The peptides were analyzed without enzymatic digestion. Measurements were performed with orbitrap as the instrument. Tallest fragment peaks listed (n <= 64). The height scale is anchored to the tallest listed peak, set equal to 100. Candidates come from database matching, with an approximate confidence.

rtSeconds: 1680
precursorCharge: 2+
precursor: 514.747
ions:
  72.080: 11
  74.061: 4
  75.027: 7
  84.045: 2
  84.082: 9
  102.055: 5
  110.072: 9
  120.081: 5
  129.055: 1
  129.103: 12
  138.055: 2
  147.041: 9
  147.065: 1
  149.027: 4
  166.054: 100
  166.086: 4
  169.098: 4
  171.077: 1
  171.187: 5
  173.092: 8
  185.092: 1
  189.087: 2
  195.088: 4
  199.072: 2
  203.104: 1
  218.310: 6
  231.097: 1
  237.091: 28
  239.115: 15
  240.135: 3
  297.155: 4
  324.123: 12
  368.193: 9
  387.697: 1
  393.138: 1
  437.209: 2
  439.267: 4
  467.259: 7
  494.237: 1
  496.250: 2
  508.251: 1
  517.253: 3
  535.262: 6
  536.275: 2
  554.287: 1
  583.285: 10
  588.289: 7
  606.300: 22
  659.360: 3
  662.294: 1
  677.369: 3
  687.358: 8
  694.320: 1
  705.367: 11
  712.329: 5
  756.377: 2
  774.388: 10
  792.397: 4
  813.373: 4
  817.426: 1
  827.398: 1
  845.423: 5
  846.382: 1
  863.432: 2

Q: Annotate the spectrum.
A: 166.054: y1, 237.091: y2, 324.123: y3, 239.115: b2, 535.262: b6, 606.300: b7, 705.367: b8, 792.397: b9, 863.432: b10, 102.055: y1-CH4SO, 173.092: y2-CH4SO, 517.253: b6-H2O, 588.289: b7-H2O, 687.358: b8-H2O, 774.388: b9-H2O, 387.697: b9-H2O++, 845.423: b10-H2O, 677.369: a8, 169.098: int(PA), 297.155: int(PAGA), 368.193: int(PAGAA), 467.259: int(PAGAAV), 72.080: V immonium, 74.061: T immonium, 110.072: H immonium

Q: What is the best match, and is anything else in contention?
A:
#1 HTPAGAAVSAM[Oxidation] (0.99)

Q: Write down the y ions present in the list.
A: y1, y2 and y3.

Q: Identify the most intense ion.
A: The peak at m/z 166.054 is y1: the last residue (M), charge 1+.